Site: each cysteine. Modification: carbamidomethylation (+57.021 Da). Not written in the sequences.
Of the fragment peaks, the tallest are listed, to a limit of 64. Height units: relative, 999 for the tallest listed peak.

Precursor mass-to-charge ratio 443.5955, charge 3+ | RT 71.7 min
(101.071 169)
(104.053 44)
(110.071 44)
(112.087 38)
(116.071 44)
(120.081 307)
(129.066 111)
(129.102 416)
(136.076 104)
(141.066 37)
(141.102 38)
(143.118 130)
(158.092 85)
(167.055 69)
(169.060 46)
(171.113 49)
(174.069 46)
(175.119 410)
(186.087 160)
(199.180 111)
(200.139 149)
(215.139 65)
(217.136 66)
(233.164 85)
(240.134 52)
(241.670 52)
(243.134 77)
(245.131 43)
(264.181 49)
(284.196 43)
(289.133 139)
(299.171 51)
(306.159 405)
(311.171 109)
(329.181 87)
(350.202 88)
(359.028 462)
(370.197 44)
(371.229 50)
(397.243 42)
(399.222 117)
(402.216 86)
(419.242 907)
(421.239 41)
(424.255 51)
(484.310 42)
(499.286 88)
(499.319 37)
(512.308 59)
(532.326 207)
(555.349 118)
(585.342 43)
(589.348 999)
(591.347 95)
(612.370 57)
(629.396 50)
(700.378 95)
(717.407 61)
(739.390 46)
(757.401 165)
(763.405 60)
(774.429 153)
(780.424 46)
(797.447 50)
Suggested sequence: AKELLGQGLLMR
Chance of being right: 98%
Mods: none
Calculated mass: 1327.7646 Da
Precursor mass error: +0.1 ppm
Explained intensity: 66%
Bonds covered: 9 of 11
Protein: Eukaryotic translation initiation factor 3 subunit C (EIF3C, E6ZH39)
Residues: 642-653
Measured neutral mass: 1327.765 Da
Peak annotations:
  101.071 immonium Q
  104.053 immonium M
  112.087 immonium R-17
  143.118 internal LG-28
  158.092 y1-17
  171.113 internal LG
  175.119 y1
  186.087 internal GQ
  200.139 b2
  215.139 internal EL-28
  217.136 internal LM-28
  243.134 internal EL
  245.131 internal LM
  284.196 internal LLG
  289.133 y2-17
  299.171 internal LGQ
  306.159 y2
  311.171 b3-18
  329.181 b3
  371.229 internal KEL
  402.216 y3-17
  419.242 y3
  424.255 b4-18
  484.310 internal KELL
  512.308 b10^2
  532.326 y4
  555.349 b5
  589.348 y5
  612.370 b6
  700.378 y6-17
  717.407 y6
  757.401 y7-17
  774.429 y7
  780.424 b8-17
  797.447 b8

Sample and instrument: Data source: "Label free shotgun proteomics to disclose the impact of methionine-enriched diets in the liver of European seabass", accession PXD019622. The analysed material came from Dicentrarchus labrax. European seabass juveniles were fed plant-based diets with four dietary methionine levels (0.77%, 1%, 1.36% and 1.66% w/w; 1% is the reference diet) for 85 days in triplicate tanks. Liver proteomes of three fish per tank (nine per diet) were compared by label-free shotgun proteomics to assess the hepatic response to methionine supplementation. Recorded for this sample: material: liver; time: 85 days of feeding. Protease used: trypsin. Which instrument? Q Exactive.